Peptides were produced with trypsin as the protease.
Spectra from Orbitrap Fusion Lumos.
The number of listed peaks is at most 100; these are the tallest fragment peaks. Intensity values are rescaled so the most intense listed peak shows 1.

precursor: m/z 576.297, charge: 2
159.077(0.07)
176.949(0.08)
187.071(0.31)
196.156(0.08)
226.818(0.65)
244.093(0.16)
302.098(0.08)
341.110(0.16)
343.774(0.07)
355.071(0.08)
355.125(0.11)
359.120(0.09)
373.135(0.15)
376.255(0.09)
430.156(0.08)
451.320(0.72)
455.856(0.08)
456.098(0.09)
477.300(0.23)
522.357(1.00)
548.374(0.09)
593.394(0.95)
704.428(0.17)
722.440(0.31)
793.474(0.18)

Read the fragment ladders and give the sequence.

Precursor m/z = 576.297, charge = 2+, neutral mass = 1150.579 Da.

Reading the y ions from the C-terminus, with water plus a proton (19.018) as the start:
y1 451.320: +432.302 = K(+304.21)
y2 522.357: +71.037 = A
y3 593.394: +71.037 = A
y4 722.440: +129.046 = E
y5 793.474: +71.034 = A
Step from the final y ion to the whole peptide (MH+): 358.11 = residues not identified by this step

b ladder (N-terminus first), start = proton (1.007):
b 187.071: +186.064 = a gap (could be W, or A + D, or E + G, in either order)
b 244.093: +57.022 = G
b 359.120: +115.027 = D
b 430.156: +71.036 = A

What the steps support is [186.064 Da]GDAEAAK[+304.2071]; they leave the rest open.

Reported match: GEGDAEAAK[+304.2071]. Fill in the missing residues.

- GE: calculated 186.064, observed 186.064
Its calculated mass is 1150.579 Da, and the precursor gives 1150.579.

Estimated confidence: 99%
Fragment assignments: 451.320 [y1]; 522.357 [y2]; 593.394 [y3]; 722.440 [y4]; 793.474 [y5]; 187.071 [b2]; 244.093 [b3]; 359.120 [b4]; 430.156 [b5]; 704.428 [y4-H2O]; 341.110 [b4-H2O]; 159.077 [a2]; 302.098 [int(EGD)]; 373.135 [int(EGDA)]